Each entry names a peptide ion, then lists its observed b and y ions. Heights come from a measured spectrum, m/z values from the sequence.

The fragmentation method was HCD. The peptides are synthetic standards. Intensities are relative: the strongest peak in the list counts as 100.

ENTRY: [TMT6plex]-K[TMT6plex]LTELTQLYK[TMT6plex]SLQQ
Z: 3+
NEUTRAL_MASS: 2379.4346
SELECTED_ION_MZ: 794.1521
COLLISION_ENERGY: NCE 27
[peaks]
(147.0764) 24 = y1
(275.1350) 27 = y2
(388.2191) 6 = y3
(401.2836) 4 = b3(2+)
(465.8049) 18 = b4(2+)
(475.2511) 14 = y4
(498.2898) 10 = y6(2+)
(522.3469) 29 = b5(2+)
(554.8318) 6 = y7(2+)
(572.8707) 33 = b6(2+)
(618.8611) 6 = y8(2+)
(636.9000) 76 = b7(2+)
(669.3849) 4 = y9(2+)
(693.4421) 100 = b8(2+)
(774.9737) 39 = b9(2+)
(832.5090) 29 = y5
(930.6024) 4 = b4
(953.6027) 53 = b10(2+)
(995.5723) 37 = y6
(997.1187) 20 = b11(2+)
(1053.6608) 45 = b12(2+)
(1108.6564) 18 = y7
(1117.6899) 22 = b13(2+)
(1236.7150) 8 = y8
(1337.7626) 6 = y9

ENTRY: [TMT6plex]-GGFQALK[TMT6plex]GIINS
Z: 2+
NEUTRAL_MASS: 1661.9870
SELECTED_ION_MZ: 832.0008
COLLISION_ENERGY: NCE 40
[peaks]
(220.0928) 3 = y2
(287.1917) 12 = b1
(344.2131) 16 = b2
(491.2816) 22 = b3
(580.8632) 48 = b7(2+)
(609.3740) 100 = b8(2+)
(619.3401) 47 = b4
(665.9160) 47 = b9(2+)
(690.3773) 59 = b5
(722.4580) 13 = b10(2+)
(779.4795) 14 = b11(2+)
(803.4613) 37 = b6
(860.5403) 12 = y6
(973.6243) 6 = y7
(1044.6615) 6 = y8
(1172.7201) 6 = y9
(1217.7407) 3 = b8

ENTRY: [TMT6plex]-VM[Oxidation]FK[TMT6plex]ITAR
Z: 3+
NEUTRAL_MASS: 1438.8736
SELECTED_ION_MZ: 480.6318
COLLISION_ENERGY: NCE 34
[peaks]
(175.1190) 100 = y1
(246.1561) 9 = y2
(329.2386) 24 = b1
(347.2037) 6 = y3
(409.2765) 9 = y5(2+)
(460.2878) 16 = y4
(482.8107) 26 = y6(2+)
(490.8038) 38 = b4(2+)
(547.3458) 34 = b5(2+)
(556.3284) 19 = y7(2+)
(597.8697) 33 = b6(2+)
(633.3882) 31 = b7(2+)

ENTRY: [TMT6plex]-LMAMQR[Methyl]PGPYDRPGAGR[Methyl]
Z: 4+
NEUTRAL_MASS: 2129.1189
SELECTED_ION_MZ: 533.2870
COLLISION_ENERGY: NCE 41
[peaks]
(189.1346) 64 = y1
(236.1373) 18 = y5(2+)
(246.1561) 3 = y2
(314.1879) 60 = y6(2+)
(317.1932) 7 = y3
(343.2543) 36 = b1
(371.7014) 3 = y7(2+)
(374.2146) 32 = y4
(386.2001) 6 = y11(3+)
(453.2330) 5 = y8(2+)
(471.2674) 93 = y5
(474.2948) 30 = b2
(487.7775) 12 = b6(2+)
(501.7594) 18 = y9(2+)
(529.2720) 4 = y14(3+)
(530.2701) 26 = y10(2+)
(545.3318) 55 = b3
(552.9511) 3 = y15(3+)
(553.9602) 7 = b12(3+)
(564.8146) 34 = b8(2+)
(578.7965) 100 = y11(2+)
(596.6312) 11 = y16(3+)
(627.3685) 6 = y6
(676.3724) 23 = b4
(694.8726) 5 = b10(2+)
(752.3861) 26 = b11(2+)
(804.4309) 7 = b5

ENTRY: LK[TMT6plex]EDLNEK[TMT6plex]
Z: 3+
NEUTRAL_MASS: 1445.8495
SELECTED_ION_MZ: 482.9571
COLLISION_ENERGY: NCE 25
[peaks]
(236.1783) 3 = b2(2+)
(300.6996) 4 = b3(2+)
(310.1843) 17 = y3(2+)
(358.2130) 47 = b4(2+)
(366.7263) 8 = y4(2+)
(376.2757) 70 = y1
(414.7551) 21 = b5(2+)
(424.2398) 1 = y5(2+)
(471.3492) 34 = b2
(471.7765) 13 = b6(2+)
(488.7611) 2 = y6(2+)
(505.3183) 81 = y2
(536.2978) 11 = b7(2+)
(600.3918) 16 = b3
(619.3613) 100 = y3
(667.3900) 5 = y7(2+)
(715.4188) 69 = b4
(732.4453) 12 = y4
(828.5028) 22 = b5
(847.4723) 3 = y5
(942.5458) 2 = b6

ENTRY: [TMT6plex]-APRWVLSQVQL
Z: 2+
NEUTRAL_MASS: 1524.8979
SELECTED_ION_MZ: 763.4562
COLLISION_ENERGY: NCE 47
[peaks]
(132.1019) 27 = y1
(260.1605) 7 = y2
(301.2073) 100 = b1
(398.2601) 4 = b2
(420.2581) 20 = b5(2+)
(476.8001) 17 = b6(2+)
(520.3162) 30 = b7(2+)
(554.3612) 24 = b3
(584.3455) 25 = b8(2+)
(740.4405) 10 = b4
(839.5089) 16 = b5
(952.5930) 7 = b6
(1039.6250) 18 = b7
(1128.6523) 2 = y9
(1167.6836) 12 = b8
(1225.7052) 3 = y10

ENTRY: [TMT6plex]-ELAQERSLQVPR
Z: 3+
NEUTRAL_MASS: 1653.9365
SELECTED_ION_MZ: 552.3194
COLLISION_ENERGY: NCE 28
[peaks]
(175.1190) 67 = y1
(272.1717) 33 = y2
(428.2616) 67 = y7(2+)
(543.3340) 67 = b3
(642.8591) 100 = b9(2+)
(692.3933) 100 = b10(2+)
(699.4148) 33 = y6

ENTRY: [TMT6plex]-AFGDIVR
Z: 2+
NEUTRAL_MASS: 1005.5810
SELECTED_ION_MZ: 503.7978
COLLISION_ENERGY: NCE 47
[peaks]
(175.1190) 88 = y1
(274.1874) 10 = y2
(301.2073) 25 = b1
(387.2714) 46 = y3
(448.2757) 9 = b2
(502.2984) 2 = y4
(505.2972) 12 = b3
(559.3198) 3 = y5
(620.3242) 100 = b4
(706.3882) 5 = y6
(733.4082) 5 = b5